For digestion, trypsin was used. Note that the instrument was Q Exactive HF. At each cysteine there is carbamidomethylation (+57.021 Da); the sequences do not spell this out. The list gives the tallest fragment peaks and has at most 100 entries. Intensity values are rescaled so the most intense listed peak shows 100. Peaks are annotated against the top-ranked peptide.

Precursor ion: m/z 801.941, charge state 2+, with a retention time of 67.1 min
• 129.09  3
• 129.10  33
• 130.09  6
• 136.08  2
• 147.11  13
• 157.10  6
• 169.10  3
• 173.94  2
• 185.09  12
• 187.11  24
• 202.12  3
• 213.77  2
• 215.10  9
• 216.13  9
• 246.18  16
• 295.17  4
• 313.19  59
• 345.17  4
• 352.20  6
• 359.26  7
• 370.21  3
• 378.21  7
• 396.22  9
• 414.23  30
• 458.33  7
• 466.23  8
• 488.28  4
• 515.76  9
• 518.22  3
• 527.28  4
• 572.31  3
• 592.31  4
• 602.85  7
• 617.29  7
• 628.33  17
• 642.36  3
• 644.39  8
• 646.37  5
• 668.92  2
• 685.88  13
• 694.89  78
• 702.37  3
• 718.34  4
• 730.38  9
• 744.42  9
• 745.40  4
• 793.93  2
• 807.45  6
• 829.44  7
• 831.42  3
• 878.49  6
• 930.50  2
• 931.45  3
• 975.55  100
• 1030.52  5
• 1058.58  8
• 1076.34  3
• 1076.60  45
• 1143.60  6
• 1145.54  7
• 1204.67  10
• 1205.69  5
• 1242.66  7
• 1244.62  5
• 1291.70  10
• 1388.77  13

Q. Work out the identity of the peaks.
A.
ion	m/z
y1 +K	147.11
y2 +V	246.18
y3 +L	359.26
y4 +V	458.33
y6 +GE	644.39
y7 +Y	807.45
y8 +A	878.49
y9 +P	975.55
y9++	488.28
y10 +T	1076.60
y11 +K	1204.67
y11++	602.85
y12 +S	1291.70
y12++	646.37
y13 +P	1388.77
y13++	694.89
y14++ +V	744.42
b2 +DV	215.10
b5 +PSK	527.28
b6 +T	628.33
b11	1145.54
b12 +V	1244.62
y1-H2O	129.10
y1-NH3	130.09
y10-H2O	1058.58
y13-H2O++	685.88
a2	187.11
int(PS-CO)	157.10
int(PA)	169.10
int(PS)	185.09
int(SK)	216.13
int(PSK-H2O)	295.17
int(PSK)	313.19
int(PSKT)	414.23
int(PAYGE)	518.22
Imm-Y	136.08

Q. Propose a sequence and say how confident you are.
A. DVPSKTPAYGEVLVK (0.99)

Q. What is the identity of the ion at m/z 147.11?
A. m/z 147.11 is due to y1, that is, the last residue (K), charge 1+.

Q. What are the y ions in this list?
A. y1, y2, y3, y4, y6, y7, y8, y9, y10, y11, y12, y13 and y14.